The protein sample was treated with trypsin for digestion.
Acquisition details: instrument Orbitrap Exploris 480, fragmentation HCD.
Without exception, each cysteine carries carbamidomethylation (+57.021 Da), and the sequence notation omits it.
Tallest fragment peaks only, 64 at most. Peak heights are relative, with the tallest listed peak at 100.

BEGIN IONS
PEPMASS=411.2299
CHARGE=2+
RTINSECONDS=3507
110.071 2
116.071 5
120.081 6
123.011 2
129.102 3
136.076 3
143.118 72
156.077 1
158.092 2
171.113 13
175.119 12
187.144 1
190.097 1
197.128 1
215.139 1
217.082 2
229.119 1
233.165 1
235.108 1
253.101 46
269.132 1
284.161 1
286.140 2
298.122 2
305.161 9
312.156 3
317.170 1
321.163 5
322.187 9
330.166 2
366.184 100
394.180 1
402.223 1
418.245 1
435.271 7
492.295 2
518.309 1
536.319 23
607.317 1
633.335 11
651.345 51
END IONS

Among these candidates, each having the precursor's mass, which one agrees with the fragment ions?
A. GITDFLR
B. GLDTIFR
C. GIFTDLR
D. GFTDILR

(B)

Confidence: 0.99
Fragment ions: imm. F = 120.081 | a2 = 143.118 | y1-17 = 158.092 | b2 = 171.113 | y1 = 175.119 | internal TI-28 = 187.144 | internal TI-18 = 197.128 | internal TI = 215.139 | internal DT = 217.082 | internal LD = 229.119 | b3 = 286.140 | y2-17 = 305.161 | internal LDT-18 = 312.156 | y5-18^2 = 317.170 | y2 = 322.187 | internal LDT = 330.166 | precursor-18^2 = 402.223 | y3-17 = 418.245 | y3 = 435.271 | y4-18 = 518.309 | y4 = 536.319 | y5-18 = 633.335 | y5 = 651.345